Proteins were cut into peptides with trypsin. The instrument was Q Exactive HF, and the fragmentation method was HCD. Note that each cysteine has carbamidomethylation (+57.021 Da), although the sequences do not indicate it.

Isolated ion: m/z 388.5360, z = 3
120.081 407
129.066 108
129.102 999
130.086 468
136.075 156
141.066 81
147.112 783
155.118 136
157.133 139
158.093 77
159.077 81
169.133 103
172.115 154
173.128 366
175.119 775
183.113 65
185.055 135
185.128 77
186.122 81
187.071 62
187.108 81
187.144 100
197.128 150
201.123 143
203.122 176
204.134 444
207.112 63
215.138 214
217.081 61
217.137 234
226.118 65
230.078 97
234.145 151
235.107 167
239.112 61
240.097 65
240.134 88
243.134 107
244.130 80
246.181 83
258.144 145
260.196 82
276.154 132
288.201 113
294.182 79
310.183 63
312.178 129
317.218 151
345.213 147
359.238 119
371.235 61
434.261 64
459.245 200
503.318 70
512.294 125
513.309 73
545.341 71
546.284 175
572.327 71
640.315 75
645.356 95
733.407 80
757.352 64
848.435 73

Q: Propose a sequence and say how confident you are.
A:
1) MLADTEDKLK (prob. 99%)

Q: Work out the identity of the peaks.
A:
ion	m/z
y(1)-18	129.102
y(1)-17	130.086
y(1)	147.112
a(2)	217.137
y(2)	260.196
y(4)	503.318
y(6)	733.407
y(7)	848.435

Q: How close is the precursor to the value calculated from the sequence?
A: theoretical_mz=388.5374; error=-3.6 ppm.

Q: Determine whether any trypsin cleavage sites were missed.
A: 1 altogether: after K8.

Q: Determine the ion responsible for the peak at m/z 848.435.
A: m/z 848.435 is labelled y(7), which refers to the last 7 residues (DTEDKLK), charge 1+.